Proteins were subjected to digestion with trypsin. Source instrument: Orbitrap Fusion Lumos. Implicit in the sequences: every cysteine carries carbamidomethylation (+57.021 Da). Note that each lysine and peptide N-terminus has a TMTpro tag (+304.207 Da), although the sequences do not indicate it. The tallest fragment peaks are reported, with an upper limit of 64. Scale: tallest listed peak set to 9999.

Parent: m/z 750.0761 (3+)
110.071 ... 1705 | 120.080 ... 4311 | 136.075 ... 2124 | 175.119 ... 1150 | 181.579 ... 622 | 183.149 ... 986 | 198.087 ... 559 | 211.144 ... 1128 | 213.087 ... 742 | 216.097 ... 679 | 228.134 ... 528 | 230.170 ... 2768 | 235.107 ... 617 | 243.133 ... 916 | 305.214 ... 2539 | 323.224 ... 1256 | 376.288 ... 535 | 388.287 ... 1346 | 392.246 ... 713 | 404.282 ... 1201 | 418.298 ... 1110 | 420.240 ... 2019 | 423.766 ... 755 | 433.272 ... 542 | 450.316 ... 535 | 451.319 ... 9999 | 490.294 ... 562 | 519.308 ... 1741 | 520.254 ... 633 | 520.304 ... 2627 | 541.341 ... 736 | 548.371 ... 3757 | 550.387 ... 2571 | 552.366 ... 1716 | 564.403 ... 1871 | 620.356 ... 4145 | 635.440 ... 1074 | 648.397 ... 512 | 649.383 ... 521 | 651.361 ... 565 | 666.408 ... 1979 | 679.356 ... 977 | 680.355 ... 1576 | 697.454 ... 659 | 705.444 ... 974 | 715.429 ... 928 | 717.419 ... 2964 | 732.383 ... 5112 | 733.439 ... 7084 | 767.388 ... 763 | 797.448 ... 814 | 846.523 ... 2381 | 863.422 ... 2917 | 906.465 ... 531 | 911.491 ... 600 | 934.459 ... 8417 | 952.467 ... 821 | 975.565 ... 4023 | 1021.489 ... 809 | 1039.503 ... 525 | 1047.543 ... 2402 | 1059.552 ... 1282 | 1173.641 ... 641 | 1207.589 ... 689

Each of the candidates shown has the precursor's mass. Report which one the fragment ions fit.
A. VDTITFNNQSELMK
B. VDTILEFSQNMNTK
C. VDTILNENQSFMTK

B, VDTILEFSQNMNTK. Counting the matched b and y ions gives 5 for A, 11 for B and 7 for C.

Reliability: 0.99
Assignments:
120.08: immonium F
305.21: whole tag
376.29: a(1)
404.28: b(1)
451.32: y(1)
519.31: b(2)
552.37: y(2)
620.36: b(3)
648.40: y(3)-H2O
649.38: y(3)-NH3
666.41: y(3)
705.44: a(4)
715.43: b(4)-H2O
733.44: b(4)
797.45: y(4)
846.52: b(5)
911.49: y(5)
975.57: b(6)